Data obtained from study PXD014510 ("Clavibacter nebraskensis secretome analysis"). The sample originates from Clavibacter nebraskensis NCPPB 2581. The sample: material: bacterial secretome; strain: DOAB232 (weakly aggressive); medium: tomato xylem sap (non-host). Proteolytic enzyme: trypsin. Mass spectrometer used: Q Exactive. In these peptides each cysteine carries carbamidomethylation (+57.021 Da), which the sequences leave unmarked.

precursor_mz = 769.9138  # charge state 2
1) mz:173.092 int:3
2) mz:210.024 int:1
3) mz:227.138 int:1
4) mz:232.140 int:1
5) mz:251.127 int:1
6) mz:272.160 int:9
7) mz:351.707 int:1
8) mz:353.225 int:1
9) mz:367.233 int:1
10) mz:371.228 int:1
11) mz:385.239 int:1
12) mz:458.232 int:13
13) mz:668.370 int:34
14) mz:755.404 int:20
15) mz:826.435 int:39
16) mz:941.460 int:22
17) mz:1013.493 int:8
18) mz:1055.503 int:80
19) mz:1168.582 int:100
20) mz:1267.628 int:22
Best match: TAVVLNDASPLPEGR
Estimated probability: 0.99
Modifications: none
Calculated monoisotopic mass: 1537.8100 Da
Intensity explained: 90%
Cleavages seen: 10 of 14
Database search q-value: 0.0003
Protein match: Regulator of SigK (CMN_02462, A0AAI8ZJX8)
Taxon: Clavibacter nebraskensis
Residues whose order the peaks leave open: T1-A2, P10-L11, P12-E13, G14-R15
Interpreted peaks: 173.092 -> b2 | 232.140 -> y2 | 272.160 -> b3 | 353.225 -> b4-H2O | 371.228 -> b4 | 458.232 -> y4 | 668.370 -> y6 | 755.404 -> y7 | 826.435 -> y8 | 941.460 -> y9 | 1055.503 -> y10 | 1168.582 -> y11